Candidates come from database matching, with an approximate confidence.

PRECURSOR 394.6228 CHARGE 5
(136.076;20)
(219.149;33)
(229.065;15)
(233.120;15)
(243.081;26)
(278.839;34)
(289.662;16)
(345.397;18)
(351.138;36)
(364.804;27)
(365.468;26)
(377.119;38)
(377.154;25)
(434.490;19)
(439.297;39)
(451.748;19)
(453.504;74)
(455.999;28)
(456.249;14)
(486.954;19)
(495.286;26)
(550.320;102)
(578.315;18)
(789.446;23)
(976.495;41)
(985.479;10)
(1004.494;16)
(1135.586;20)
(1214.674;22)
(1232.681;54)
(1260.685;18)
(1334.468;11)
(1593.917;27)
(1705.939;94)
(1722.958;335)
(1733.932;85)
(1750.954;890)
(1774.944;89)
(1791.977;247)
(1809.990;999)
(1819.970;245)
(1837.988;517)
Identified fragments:
ion	m/z
Y immonium	136.076
b4++	233.120
b7+++	278.839
b5++	289.662
b12+++	486.954
a5+	550.320
b5+	578.315
y9+	1135.586
a14+	1722.958
b14-NH3+	1733.932
b14+	1750.954
a15+	1809.990
b15-H2O+	1819.970
b15+	1837.988
Best match: HRNGIKKPRSQRYESL
P(correct): 0.90
Modifications: none; Formula: C84H141N31O24; Mass error: +0.5 ppm; Share of listed intensity explained: 75%; Backbone bonds with an ion: 6 of 15; Source protein: Large ribosomal subunit protein eL29 (RPL29, P47914); Precursor neutral mass: 1968.078 Da; Stretches of unproven order: H1-G4, P8-R12, Y13-E14

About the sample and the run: Source organism: Homo sapiens. Sample conditions: material: leukemic blasts; clinical group: acute myeloid leukemia; extract: MHC class I peptides. The peptides under study were measured in the absence of a protease digestion step. These spectra were measured on Q Exactive HF.